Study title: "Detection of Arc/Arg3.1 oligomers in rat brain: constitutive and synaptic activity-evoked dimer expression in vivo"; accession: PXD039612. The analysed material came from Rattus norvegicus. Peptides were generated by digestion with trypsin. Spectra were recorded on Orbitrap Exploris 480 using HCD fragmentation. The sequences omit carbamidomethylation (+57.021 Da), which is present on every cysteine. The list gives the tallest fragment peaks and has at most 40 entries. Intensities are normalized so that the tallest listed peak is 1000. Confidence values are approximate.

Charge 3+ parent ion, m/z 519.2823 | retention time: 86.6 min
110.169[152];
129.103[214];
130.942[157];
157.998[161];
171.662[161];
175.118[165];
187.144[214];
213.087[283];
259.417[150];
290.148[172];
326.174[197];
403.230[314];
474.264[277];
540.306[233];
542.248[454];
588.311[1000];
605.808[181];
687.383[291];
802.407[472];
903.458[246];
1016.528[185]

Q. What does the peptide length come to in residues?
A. Length: 14 residues.

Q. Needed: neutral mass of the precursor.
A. 1554.825 Da = 3 × (m/z − 1.00728).

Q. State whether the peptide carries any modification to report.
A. No modification to report.

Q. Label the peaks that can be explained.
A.
m/z 175.12: y1+
m/z 290.15: y2+
m/z 403.23: y3+
m/z 474.26: y4+
m/z 588.31: y5+
m/z 687.38: y6+
m/z 802.41: y7+
m/z 903.46: y8+
m/z 1016.53: y9+
m/z 540.31: b5+
m/z 605.81: y11-H2O++
m/z 187.14: a2+
m/z 213.09: internal-PD
m/z 326.17: internal-IPD
m/z 542.25: internal-PDLTD

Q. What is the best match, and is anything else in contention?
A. ITIPDLTDVNAIDR
Chance of being right: 99%
Alternative assignments: none found

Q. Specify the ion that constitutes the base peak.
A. m/z 588.311 corresponds to y5+, i.e. the last 5 residues (NAIDR), charge 1+.